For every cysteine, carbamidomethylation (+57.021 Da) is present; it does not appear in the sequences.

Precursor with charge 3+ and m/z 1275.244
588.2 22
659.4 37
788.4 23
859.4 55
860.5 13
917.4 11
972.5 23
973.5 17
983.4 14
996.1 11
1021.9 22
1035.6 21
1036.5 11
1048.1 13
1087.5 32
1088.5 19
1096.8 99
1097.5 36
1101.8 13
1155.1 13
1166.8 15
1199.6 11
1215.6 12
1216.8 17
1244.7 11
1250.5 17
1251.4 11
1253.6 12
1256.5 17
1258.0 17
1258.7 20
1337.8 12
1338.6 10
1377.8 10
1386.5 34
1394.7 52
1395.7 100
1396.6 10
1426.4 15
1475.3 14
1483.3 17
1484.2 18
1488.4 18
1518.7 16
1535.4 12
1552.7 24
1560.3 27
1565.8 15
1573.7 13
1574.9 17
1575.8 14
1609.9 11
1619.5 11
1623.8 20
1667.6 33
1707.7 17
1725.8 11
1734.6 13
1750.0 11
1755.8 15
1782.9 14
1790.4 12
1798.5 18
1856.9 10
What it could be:
* VEVYSQSNKPGSQAFCWTSDGTGSYDIAEAEGVQR (prob. 0.99)
PTMs: only the fixed ones
Monoisotopic mass: 3822.7068 Da
Share of listed intensity explained: 44%
Cleavages seen: 13 of 34
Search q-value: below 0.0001
Source protein: Heat shock protein 75 kDa, mitochondrial (CGI_10024309, K1QDN1)
Residues the ladder does not order: V1-E2, V3-S5, Q6-F15, W17-D20, G21-T22, G23-S24, E31-R35
Fragment matches: y5 588.2; y6 659.4; y7 788.4; y8 859.4; y9 972.5; y10 1087.5; y11 1250.5; y13 1394.7; y15 1552.7; y19²⁺ 1021.9; y20²⁺ 1101.8; y30²⁺ 1623.8; y33²⁺ 1798.5; b16 1782.9; b22²⁺ 1215.6; b27²⁺ 1483.3; b28²⁺ 1518.7; b12-H2O 1258.7; b30-H2O²⁺ 1609.9; b18²⁺ or b9 1035.6; y12 or y25-H2O²⁺ 1337.8; y16 or y31²⁺ 1667.6; y8 isotope 860.5; y9 isotope 973.5; y10 isotope 1088.5; y11 isotope 1251.4

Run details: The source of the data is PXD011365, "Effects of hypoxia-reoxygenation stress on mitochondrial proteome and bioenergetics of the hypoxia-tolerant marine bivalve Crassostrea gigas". Material from Magallana gigas was analysed. Experimental condition: material: gill mitochondria; extract: phosphoprotein-enriched mitochondrial proteins. Proteins were digested with trypsin. MS2 resolution: low (0.5 m/z tolerance).